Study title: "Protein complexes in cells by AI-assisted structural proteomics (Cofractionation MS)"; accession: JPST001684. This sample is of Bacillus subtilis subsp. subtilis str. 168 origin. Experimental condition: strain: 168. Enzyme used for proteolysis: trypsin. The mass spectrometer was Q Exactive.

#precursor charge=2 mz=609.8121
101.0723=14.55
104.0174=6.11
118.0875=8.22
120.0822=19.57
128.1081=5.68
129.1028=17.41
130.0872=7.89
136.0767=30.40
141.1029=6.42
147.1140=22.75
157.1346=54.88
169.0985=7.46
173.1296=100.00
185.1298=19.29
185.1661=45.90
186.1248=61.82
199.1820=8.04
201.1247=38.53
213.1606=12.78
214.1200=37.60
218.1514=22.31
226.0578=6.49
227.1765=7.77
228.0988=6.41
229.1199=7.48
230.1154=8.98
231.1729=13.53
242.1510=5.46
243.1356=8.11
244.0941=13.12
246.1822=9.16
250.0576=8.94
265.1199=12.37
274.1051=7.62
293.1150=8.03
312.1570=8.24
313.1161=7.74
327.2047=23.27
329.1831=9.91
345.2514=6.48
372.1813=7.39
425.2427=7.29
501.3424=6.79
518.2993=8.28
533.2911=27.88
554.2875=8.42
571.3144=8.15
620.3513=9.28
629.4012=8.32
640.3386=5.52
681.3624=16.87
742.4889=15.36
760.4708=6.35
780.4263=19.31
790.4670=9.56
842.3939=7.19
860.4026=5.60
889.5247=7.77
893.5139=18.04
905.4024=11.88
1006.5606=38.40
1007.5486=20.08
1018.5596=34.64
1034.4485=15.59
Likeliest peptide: QTVLESSDQLV (probable)
Mods: none | Molecular formula: C51H87N13O21 | Monoisotopic mass: 1217.6139 Da | Precursor mass error: -3.5 ppm | Bonds covered: 6 of 10 | Protein match: N5-carboxyaminoimidazole ribonucleotide mutase (purE, P12044) | Precursor neutral mass: 1217.610 Da | Residues whose order the peaks leave open: Q1-T2, L4-E5, S6-D8
What each peak is:
101.0723	a1
118.0875	y1
213.1606	y2-18
230.1154	b2
231.1729	y2
312.1570	b3-17
329.1831	b3
425.2427	b4-17
554.2875	b5-17
571.3144	b5
640.3386	b6-18
842.3939	b8-18
860.4026	b8